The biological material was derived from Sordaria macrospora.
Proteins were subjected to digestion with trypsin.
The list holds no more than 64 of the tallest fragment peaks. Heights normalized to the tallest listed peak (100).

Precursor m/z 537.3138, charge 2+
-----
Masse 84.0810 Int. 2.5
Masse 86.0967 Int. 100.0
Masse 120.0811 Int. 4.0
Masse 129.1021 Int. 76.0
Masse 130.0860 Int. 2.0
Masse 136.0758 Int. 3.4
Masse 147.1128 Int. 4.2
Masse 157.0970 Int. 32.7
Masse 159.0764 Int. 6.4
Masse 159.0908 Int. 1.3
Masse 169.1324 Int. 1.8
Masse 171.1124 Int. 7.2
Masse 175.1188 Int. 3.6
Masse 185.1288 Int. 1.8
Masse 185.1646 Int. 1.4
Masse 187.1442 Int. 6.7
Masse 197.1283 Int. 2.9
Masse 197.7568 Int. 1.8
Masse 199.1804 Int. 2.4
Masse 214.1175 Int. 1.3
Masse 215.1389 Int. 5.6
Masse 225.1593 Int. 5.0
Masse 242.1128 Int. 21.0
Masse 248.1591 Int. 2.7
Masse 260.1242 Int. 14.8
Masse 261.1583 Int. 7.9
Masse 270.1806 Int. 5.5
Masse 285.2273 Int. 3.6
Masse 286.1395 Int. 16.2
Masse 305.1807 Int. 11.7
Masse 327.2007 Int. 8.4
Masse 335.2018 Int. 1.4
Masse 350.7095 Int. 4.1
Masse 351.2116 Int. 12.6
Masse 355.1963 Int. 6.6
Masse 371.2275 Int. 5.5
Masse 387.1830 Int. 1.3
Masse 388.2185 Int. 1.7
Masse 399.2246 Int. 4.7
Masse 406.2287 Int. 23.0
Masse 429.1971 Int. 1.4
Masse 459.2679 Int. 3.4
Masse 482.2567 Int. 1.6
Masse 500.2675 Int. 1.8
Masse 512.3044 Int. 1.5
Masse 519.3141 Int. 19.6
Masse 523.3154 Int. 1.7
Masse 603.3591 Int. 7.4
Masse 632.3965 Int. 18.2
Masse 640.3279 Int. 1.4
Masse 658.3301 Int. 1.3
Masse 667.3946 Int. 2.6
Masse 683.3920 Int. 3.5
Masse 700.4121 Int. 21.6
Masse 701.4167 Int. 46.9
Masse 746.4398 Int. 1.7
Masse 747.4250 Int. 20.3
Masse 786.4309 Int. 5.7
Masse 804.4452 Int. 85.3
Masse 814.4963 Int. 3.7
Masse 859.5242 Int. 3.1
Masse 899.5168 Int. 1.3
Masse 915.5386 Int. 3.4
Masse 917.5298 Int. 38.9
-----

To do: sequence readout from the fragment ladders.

Neutral precursor mass: 1072.613 Da, from m/z 537.3138 at charge 2+.

Reading from the C-terminal end, the y series starts at water plus a proton (19.018):
y1 147.1128: +128.0950 = K
y2 248.1591: +101.0463 = T
y3 305.1807: +57.0216 = G
y4 406.2287: +101.0480 = T
y5 519.3141: +113.0854 = L/I
y6 632.3965: +113.0824 = L/I
y7 747.4250: +115.0285 = D
y8 804.4452: +57.0202 = G
y9 917.5298: +113.0846 = L/I
MH+ exceeds the last y ion by 156.09, corresponding to a gap, perhaps R, or G + V

Take a proton (1.007) as the start and read the b series from the N-terminus:
b? 157.0970: +156.0897 = a gap, perhaps R, or G + V
b? 270.1806: +113.0836 = L/I
b? 327.2007: +57.0201 = G

What the steps support is [156.0897]LGDLLTGTK; they leave the rest open. Each L may be isoleucine.

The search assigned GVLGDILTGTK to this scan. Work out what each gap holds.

- GV: calculated 156.090, observed 156.0897
The peptide's calculated mass is 1072.613 Da.

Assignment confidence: 0.99
Peaks accounted for: imm K-NH3 (84.0810) | imm L/I (86.0967) | a2 (129.1021) | y1-NH3 (130.0860) | y1 (147.1128) | b2 (157.0970) | int TG (159.0764) | int LG (171.1124) | int LT-CO (187.1442) | int LT-H2O (197.1283) | int LT (215.1389) | int TGT-H2O (242.1128) | y2 (248.1591) | int TGT (260.1242) | b3 (270.1806) | int LGD (286.1395) | y3 (305.1807) | b4 (327.2007) | y4-H2O (388.2185) | int LGDI (399.2246) | y4 (406.2287) | y9^2 (459.2679) | y5 (519.3141) | y6 (632.3965) | y7 (747.4250) | y8-H2O (786.4309) | y8 (804.4452) | y9-H2O (899.5168) | y9 (917.5298)